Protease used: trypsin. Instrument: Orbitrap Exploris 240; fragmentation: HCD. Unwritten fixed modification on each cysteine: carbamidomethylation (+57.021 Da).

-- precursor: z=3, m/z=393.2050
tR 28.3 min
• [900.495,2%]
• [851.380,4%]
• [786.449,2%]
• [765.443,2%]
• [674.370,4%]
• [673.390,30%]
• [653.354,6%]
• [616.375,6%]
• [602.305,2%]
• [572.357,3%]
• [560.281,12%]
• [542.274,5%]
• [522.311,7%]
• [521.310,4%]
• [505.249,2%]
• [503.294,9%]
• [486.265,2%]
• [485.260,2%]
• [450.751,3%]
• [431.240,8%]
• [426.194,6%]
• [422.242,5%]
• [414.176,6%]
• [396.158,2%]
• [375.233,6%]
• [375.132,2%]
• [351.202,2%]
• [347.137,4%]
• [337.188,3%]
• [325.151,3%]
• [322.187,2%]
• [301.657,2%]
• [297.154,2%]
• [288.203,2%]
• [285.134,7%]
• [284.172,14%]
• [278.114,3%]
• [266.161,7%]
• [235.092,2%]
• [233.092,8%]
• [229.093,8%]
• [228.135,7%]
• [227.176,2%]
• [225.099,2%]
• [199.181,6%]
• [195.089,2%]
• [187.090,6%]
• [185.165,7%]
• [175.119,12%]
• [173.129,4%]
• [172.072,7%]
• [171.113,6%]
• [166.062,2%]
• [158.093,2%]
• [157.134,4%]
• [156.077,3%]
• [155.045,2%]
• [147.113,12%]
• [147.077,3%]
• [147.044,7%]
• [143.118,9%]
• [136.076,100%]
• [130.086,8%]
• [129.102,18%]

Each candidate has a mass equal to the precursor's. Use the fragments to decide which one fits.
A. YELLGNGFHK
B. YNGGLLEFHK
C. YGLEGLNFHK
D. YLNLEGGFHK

B fits best.

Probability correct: 0.99
Fragment assignments:
mz,ion
129.102,y1-H2O
130.086,y1-NH3
136.076,Y immonium
143.118,internal GL-CO
147.113,y1
171.113,internal GL
172.072,internal NG
199.181,internal LL-CO
227.176,internal LL
228.135,internal GGL
229.093,internal NGG
266.161,y2-H2O
278.114,b2
284.172,y2
285.134,internal FH
337.188,y5++
375.132,b4-NH3
414.176,internal EFH
422.242,y7++
431.240,y3
450.751,y8++
542.274,y4-H2O
560.281,y4
786.449,y6
900.495,y8